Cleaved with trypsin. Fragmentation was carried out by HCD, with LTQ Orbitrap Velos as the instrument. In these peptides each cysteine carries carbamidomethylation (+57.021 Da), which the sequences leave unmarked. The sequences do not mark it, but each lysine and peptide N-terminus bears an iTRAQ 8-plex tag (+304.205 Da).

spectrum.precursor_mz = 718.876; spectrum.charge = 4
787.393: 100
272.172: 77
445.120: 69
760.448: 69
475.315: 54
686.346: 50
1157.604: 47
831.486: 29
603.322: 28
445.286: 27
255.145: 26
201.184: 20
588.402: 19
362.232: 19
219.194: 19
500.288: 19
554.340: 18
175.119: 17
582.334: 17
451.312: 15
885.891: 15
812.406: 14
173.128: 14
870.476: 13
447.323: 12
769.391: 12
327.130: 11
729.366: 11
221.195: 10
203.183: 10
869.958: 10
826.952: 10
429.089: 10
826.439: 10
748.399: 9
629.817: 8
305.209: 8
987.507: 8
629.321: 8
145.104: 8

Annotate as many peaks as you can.
175.119 y1 +R, 272.172 y2 +P, 500.288 y4 +VE, 629.321 y5 +E, 686.346 y6 +G, 787.393 y7 +T, 987.507 y9 +TV, 362.232 b1 +G, 475.315 b2 +L, 588.402 b3 +L, 760.448 b5 +GD, 831.486 b6 +A, 1157.604 b9 +PND, 255.145 y2-NH3, 769.391 y7-H2O, 447.323 a2, 327.130 int PND, 582.334 int PRGGTL, 305.209 intact tag

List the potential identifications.
GLLGDAPNDPRGGTLM(ox)TVTGEVEPR, very high, 99%